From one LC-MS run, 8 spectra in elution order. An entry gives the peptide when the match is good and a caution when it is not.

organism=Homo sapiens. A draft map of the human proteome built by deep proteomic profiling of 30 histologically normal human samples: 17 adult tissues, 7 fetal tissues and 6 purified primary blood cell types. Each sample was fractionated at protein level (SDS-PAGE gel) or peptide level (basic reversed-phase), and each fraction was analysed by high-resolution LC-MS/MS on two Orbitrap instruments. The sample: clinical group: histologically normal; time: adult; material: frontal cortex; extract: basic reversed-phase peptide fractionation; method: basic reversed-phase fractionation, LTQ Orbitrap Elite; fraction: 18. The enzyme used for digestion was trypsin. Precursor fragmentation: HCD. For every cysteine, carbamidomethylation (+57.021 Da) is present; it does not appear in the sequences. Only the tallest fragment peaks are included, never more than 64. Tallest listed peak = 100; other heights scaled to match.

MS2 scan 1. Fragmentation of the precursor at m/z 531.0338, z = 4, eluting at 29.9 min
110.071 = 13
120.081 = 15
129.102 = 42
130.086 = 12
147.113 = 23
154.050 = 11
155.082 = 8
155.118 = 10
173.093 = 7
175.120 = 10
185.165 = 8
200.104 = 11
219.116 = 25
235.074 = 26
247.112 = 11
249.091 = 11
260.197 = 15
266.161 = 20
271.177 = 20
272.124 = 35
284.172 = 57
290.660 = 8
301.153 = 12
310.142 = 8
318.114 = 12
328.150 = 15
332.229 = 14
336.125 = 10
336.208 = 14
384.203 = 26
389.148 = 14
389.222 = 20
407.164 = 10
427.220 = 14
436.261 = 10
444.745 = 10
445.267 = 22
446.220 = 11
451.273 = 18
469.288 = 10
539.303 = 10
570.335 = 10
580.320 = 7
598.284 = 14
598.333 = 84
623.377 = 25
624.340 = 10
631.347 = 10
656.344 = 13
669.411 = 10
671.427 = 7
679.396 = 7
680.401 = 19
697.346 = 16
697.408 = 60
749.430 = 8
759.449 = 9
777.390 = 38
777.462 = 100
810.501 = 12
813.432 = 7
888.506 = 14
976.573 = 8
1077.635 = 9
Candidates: {"KAAPTEVLSM[Oxidation]TAQPGPGHGKK": "probable, 90%"}
Monoisotopic mass: 2120.1048 Da; Bond coverage: 5 of 20; Taxon: Homo sapiens
Annotated peaks: 147.113 (y1), 332.229 (y3), 469.288 (y4), 389.222 (y8^2+), 271.177 (b3), 129.102 (y1-H2O), 130.086 (y1-NH3), 290.660 (b6-H2O^2+), 110.071 (imm H)

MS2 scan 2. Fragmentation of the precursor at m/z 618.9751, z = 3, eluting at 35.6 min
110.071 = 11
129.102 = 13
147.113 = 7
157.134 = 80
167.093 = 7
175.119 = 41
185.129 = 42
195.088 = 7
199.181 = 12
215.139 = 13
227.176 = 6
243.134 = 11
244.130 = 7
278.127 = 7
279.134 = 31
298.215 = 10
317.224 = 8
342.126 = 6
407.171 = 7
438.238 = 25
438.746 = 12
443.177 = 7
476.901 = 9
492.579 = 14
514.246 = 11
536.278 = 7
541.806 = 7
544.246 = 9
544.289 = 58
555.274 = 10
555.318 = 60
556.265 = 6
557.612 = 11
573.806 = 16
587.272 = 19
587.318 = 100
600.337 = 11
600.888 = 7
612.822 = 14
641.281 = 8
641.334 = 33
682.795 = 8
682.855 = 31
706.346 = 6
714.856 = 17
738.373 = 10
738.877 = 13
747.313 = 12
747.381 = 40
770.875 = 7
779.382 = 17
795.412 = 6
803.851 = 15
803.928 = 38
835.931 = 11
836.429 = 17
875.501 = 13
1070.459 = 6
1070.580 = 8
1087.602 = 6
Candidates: {"ALLEM[Oxidation]GHPDSEQISRR": "probable, 90%"}
Monoisotopic mass: 1853.9054 Da; Bond coverage: 4 of 15; Taxon: Homo sapiens
Annotated peaks: 175.119 (y1), 438.238 (y7^2+), 185.129 (b2), 298.215 (b3), 157.134 (a2), 110.071 (imm H)

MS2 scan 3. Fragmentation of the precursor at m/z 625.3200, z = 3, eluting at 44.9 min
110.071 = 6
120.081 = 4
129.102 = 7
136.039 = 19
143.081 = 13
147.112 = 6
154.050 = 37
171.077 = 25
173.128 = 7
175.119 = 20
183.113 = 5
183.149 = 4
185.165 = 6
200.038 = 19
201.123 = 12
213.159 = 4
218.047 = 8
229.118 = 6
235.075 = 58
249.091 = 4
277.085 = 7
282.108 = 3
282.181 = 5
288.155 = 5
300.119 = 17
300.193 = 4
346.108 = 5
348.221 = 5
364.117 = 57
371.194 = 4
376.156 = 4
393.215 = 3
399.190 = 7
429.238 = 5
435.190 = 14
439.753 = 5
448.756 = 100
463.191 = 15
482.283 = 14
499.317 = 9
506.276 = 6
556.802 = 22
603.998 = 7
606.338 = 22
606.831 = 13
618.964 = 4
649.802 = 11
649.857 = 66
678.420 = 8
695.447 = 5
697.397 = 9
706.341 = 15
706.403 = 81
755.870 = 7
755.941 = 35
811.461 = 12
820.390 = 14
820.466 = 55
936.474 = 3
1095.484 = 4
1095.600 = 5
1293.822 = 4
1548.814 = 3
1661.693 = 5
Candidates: {"SM[Oxidation]EVLSVTDGGSPVPARR": "secure, 99%"}
Monoisotopic mass: 1872.9364 Da; Bond coverage: 11 of 17; Taxon: Homo sapiens
Annotated peaks: 175.119 (y1), 499.317 (y4), 695.447 (y6), 348.221 (y6^2+), 448.756 (y9^2+), 506.276 (y10^2+), 556.802 (y11^2+), 606.338 (y12^2+), 649.857 (y13^2+), 706.403 (y14^2+), 755.941 (y15^2+), 820.466 (y16^2+), 235.075 (b2), 364.117 (b3), 463.191 (b4), 482.283 (y4-NH3), 678.420 (y6-NH3), 439.753 (y9-H2O^2+), 697.397 (y14-H2O^2+), 811.461 (y16-H2O^2+), 171.077 (b2-CH4SO), 346.108 (b3-H2O), 399.190 (b4-CH4SO), 603.998 (precursor-CH4SO^3+), 201.123 (int(LS)), 300.193 (int(VLS)), 376.156 (int(M[Oxidation]EV)), 429.238 (int(EVLS))

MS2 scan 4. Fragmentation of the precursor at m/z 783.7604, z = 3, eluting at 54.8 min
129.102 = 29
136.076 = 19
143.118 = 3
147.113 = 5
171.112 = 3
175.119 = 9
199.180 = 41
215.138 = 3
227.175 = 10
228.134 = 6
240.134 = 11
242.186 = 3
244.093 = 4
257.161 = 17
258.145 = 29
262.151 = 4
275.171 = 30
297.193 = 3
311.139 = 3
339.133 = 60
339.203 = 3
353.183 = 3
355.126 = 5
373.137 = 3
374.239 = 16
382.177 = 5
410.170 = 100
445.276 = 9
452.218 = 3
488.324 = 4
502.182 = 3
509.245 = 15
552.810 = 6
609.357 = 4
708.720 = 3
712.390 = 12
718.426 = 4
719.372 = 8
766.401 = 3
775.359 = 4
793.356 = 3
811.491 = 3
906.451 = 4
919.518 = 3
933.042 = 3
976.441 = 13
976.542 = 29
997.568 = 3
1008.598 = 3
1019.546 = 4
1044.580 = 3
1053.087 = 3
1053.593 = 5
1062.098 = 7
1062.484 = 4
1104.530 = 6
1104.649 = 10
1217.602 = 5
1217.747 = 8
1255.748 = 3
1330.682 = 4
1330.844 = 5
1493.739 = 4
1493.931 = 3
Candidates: {"LIEENEKYILKGSNTELTVR": "probable, 90%"}
Monoisotopic mass: 2348.2587 Da; Bond coverage: 6 of 19; Taxon: Homo sapiens
Annotated peaks: 175.119 (y1), 488.324 (y4), 718.426 (y6), 552.810 (y10^2+), 609.357 (y11^2+), 227.175 (b2), 257.161 (y2-NH3), 199.180 (a2), 136.076 (imm Y)

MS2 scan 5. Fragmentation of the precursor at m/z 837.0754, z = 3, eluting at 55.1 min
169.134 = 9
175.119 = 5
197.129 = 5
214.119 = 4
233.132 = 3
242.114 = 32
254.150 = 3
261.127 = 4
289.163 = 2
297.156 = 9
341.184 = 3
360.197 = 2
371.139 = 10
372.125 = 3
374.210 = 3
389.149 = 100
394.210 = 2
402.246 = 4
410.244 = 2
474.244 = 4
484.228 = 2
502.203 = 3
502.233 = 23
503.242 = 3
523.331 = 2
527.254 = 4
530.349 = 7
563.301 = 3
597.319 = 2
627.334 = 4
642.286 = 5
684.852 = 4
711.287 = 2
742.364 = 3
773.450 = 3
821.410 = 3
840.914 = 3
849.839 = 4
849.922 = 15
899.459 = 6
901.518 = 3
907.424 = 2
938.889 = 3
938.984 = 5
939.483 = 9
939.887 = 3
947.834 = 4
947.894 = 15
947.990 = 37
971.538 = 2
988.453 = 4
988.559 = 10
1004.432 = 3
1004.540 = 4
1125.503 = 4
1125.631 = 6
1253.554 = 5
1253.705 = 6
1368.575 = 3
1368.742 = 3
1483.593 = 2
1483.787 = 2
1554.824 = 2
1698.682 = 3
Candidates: {"[Carbamyl]-N[Deamidated]VMLLPVGSADDGAHSQNEKLNR": "probable, 90%"}
Monoisotopic mass: 2508.2027 Da; Bond coverage: 6 of 22; Taxon: Homo sapiens
Annotated peaks: 175.119 (y1), 289.163 (y2), 402.246 (y3), 530.349 (y4), 389.149 (b3), 502.233 (b4), 371.139 (b3-H2O), 372.125 (b3-NH3), 484.228 (b4-H2O), 254.150 (int(PVG)), 341.184 (int(PVGS))

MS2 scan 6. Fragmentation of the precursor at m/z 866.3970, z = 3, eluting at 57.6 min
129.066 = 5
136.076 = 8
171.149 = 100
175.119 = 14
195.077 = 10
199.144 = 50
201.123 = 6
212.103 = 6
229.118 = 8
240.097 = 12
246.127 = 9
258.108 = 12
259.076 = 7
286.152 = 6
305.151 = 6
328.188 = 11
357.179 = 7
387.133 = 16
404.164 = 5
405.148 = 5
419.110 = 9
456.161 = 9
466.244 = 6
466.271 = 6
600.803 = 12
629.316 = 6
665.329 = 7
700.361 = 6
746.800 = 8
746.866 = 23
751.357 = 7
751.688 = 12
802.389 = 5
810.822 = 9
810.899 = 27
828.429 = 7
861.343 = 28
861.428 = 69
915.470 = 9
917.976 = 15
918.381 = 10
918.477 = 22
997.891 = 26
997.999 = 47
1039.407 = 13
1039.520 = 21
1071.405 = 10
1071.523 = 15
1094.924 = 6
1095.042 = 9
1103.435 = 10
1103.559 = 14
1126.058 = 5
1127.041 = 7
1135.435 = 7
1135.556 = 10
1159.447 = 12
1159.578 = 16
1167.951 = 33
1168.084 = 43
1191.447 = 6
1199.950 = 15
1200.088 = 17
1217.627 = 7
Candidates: {"VVEQM[Oxidation]CITQYERESQAYYQR": "probable, 90%"}
Monoisotopic mass: 2596.1686 Da; Bond coverage: 7 of 19; Taxon: Homo sapiens
Annotated peaks: 175.119 (y1), 466.244 (y3), 629.316 (y4), 600.803 (y9^2+), 665.329 (y10^2+), 199.144 (b2), 328.188 (b3), 286.152 (y2-NH3), 171.149 (a2), 357.179 (int(VEQ)), 387.133 (int(EQM[Oxidation]-H2O)), 405.148 (int(EQM[Oxidation])), 136.076 (imm Y)

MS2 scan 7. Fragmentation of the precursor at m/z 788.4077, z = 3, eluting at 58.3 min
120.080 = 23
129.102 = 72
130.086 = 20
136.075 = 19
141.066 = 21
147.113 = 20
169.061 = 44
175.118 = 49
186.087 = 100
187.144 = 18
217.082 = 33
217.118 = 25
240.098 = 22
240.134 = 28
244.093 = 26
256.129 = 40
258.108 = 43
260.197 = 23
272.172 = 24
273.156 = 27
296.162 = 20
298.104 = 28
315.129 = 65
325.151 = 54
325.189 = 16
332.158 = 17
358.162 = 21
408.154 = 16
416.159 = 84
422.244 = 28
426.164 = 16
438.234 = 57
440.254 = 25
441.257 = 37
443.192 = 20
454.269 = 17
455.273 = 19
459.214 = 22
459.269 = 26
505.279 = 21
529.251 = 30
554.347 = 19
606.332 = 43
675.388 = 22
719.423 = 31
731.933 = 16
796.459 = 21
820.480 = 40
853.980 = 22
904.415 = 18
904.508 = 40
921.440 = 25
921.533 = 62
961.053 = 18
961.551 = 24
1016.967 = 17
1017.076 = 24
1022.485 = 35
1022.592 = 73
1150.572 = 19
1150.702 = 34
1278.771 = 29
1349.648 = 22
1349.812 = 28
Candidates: {"ANEQLTDELAQKTTTLTTTQR": "probable, 90%"}
Monoisotopic mass: 2362.1976 Da; Bond coverage: 6 of 20; Taxon: Homo sapiens
Annotated peaks: 175.118 (y1), 505.279 (y4), 606.332 (y5), 186.087 (b2), 315.129 (b3), 443.192 (b4), 169.061 (b2-NH3), 298.104 (b3-NH3), 426.164 (b4-NH3)

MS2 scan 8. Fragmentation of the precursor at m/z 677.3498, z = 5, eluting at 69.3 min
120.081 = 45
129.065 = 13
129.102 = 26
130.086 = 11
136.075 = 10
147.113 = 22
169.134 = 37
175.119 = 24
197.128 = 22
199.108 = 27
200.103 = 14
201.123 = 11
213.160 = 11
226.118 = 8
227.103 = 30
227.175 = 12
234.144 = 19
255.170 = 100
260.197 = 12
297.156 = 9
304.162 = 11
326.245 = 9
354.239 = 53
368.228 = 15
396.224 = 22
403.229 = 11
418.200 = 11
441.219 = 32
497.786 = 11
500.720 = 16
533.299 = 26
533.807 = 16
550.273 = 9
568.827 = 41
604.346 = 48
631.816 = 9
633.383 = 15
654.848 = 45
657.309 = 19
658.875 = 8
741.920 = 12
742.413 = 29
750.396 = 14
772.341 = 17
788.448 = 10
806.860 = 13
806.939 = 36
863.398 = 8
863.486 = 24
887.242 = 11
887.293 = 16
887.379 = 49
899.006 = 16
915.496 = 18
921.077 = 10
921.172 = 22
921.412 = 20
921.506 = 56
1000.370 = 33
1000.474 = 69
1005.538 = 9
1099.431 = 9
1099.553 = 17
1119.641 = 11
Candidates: {"AGAPVPEPPKEEQQQ[Deamidated]ALEQFAAAAAHSTPVRR": "outside chance, 20%", "AGAPVPEPPKEEQ[Deamidated]QQALEQFAAAAAHSTPVRR": "outside chance, 20%", "AGAPVPEPPKEEQQ[Deamidated]QALEQFAAAAAHSTPVRR": "outside chance, 20%", "AGAPVPEPPKEEQQQALEQ[Deamidated]FAAAAAHSTPVRR": "outside chance, 15%"}
Positional isomers that this scan does not fully resolve.
Annotated peaks (best match): 175.119 (y1), 497.786 (y9^2+), 533.299 (y10^2+), 403.229 (y12^3+), 129.065 (b2), 200.103 (b3), 297.156 (b4), 396.224 (b5), 368.228 (a5), 120.081 (imm F)